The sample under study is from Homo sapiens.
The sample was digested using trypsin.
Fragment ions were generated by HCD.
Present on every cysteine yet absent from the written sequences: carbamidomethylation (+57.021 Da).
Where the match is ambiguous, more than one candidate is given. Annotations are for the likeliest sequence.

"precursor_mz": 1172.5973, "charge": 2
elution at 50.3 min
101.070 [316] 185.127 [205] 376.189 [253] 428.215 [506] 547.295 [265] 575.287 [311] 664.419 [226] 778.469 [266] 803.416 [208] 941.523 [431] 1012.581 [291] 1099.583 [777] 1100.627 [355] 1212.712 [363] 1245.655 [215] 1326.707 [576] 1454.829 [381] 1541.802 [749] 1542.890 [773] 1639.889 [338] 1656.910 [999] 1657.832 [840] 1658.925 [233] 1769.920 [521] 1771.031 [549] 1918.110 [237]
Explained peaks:
664.419 y_5
778.469 y_6 +N
941.523 y_7 +Y
1099.583 y_9 +SA
1326.707 y_11 +NL
1541.802 y_13 +SQ
1769.920 y_15 +LD
185.127 b_2 +LA
428.215 b_4 +QD
575.287 b_5 +F
376.189 internal-DFL
101.070 Imm-Q
Rank 1: LAQDFLDSQNLSAYNTRLFK
Confidence: strong, 90%
Also possible: nothing close
Mods: none; Theoretical neutral mass: 2343.1859 Da; Error: -2.5 ppm; Backbone bonds with an ion: 9 of 19; Protein: Dipeptidyl peptidase 3 (DPP3, Q9NY33); Taxon: Homo sapiens